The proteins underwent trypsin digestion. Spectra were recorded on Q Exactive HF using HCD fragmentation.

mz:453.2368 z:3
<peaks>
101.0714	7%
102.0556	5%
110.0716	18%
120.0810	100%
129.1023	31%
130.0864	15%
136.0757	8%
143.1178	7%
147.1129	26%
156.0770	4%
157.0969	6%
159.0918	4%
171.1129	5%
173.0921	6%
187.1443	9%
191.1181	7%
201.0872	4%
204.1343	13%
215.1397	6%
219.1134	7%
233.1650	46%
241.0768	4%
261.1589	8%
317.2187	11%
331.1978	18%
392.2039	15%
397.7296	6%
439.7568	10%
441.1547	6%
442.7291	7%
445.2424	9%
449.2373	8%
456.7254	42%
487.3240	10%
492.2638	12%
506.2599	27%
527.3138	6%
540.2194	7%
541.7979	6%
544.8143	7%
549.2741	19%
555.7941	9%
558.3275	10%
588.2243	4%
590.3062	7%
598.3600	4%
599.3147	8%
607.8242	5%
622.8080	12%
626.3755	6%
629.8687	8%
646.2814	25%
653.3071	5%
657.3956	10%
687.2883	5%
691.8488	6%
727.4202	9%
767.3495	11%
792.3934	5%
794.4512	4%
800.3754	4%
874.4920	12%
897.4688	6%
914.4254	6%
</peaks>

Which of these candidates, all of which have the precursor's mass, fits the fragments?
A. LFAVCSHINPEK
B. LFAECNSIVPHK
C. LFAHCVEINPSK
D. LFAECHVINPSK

LFAECHVINPSK, option D. Tally of matched b and y ions: 4 for A, 9 for B, 8 for C and 13 for D.

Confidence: confident
Annotated peaks: imm. E 102.0556, imm. H 110.0716, imm. F 120.0810, y1-H2O 129.1023, y1-NH3 130.0864, y1 147.1129, y3-H2O++ 157.0969, internal AE-CO 173.0921, internal FA-CO 191.1181, internal AE 201.0872, internal FA 219.1134, a2 233.1650, internal CH 241.0768, b2 261.1589, y3 331.1978, y7++ 397.7296, internal AECH 441.1547, y4 445.2424, y8++ 449.2373, y10++ 549.2741, y5 558.3275, y11++ 622.8080, y6 657.3956, y7 794.4512, b7 800.3754, y8 897.4688